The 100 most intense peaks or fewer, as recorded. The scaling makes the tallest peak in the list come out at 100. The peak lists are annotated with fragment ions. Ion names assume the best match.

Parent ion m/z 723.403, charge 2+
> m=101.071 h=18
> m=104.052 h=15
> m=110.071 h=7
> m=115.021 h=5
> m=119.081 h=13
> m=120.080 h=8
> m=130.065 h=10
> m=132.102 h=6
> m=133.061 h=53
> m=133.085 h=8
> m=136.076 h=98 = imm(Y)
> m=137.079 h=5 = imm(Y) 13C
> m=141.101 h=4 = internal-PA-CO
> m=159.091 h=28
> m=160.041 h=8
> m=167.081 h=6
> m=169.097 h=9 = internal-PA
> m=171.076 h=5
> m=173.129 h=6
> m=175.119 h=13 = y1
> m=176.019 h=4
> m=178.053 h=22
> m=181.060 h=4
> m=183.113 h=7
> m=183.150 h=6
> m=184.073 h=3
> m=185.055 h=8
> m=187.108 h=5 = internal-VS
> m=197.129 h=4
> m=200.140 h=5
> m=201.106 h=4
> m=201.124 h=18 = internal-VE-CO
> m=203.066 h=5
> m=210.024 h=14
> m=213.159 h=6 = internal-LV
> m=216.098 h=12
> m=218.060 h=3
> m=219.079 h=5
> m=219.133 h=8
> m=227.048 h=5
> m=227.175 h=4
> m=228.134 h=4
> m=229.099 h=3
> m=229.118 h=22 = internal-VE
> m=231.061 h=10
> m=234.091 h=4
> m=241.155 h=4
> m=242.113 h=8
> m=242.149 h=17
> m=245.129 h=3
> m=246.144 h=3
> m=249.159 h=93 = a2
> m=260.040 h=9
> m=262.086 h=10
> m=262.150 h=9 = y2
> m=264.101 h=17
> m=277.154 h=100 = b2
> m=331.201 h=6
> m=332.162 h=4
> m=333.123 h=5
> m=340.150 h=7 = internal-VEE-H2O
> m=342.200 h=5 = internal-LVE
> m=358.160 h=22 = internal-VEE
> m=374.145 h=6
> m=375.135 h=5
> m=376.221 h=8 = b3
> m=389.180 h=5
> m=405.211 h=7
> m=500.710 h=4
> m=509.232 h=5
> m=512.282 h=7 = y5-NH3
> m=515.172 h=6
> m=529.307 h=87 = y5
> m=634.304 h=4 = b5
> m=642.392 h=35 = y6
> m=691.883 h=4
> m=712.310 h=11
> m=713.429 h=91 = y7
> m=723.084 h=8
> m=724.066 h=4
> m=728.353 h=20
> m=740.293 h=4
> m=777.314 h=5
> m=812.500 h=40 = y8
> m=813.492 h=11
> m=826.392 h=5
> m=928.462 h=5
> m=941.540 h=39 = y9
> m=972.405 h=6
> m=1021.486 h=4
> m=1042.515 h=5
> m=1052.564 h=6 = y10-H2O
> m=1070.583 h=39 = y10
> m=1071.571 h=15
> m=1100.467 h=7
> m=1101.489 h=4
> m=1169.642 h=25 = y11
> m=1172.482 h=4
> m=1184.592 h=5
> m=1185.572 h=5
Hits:
1. YLVEEVALPAVSR (99%)
Monoisotopic mass: 1444.7926 Da | Matched intensity: 57% | Bonds covered: 9 of 12 | Measured neutral mass: 1444.791 Da | Order not shown by the fragments: Y1-L2, P9-V11

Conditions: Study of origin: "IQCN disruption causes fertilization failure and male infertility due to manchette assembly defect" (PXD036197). Sample species: Mus musculus. Recorded for this sample: strain: C57BL/6J; material: testis; time: 8 weeks of age; extract: calmodulin immunoprecipitation eluate. The proteins had been digested by trypsin. Mass spectrometer used: Q Exactive HF. The peak lists were processed by MaxQuant, which moves fragments of known charge to their 1+ m/z.